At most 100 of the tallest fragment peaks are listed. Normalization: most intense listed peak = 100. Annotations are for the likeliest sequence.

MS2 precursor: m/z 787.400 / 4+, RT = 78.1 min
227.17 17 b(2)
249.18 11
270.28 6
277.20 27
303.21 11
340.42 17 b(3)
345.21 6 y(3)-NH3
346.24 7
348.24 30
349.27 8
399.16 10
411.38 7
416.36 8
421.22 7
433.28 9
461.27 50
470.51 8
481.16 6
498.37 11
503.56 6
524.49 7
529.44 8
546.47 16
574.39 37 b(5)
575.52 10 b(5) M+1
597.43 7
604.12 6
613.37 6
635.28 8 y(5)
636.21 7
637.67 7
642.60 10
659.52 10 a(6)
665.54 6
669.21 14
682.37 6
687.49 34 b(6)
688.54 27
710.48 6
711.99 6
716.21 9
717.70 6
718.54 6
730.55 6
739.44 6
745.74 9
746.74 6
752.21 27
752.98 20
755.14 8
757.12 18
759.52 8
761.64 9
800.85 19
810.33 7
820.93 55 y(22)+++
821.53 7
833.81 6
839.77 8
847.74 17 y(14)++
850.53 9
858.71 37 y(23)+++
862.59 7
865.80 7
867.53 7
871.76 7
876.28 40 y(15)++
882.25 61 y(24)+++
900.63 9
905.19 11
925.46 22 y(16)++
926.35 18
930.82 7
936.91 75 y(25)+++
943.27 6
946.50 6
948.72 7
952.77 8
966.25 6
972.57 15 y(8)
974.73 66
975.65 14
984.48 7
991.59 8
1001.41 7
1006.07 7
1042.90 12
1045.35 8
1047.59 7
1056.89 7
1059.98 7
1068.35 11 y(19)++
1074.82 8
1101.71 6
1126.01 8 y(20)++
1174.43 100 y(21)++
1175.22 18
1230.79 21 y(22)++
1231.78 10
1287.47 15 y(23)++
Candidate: LLIYAILPDGEVVGDSARYEAEHC[Carbamidomethyl]LTNK - 99%
Elemental formula: C139H220N36O45S | Matched intensity: 42% | Cleavages seen: 13 of 27 | Observed mass: 3145.571 Da

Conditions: The sample is from Ovis aries. Conditions of this sample: strain: Ile-de-France; material: granulosa cells from preovulatory follicles; fraction: gel band 1. Enzyme: trypsin. Instrument for these spectra: LTQ Orbitrap Velos. Fragment m/z values are accurate only to about 0.5.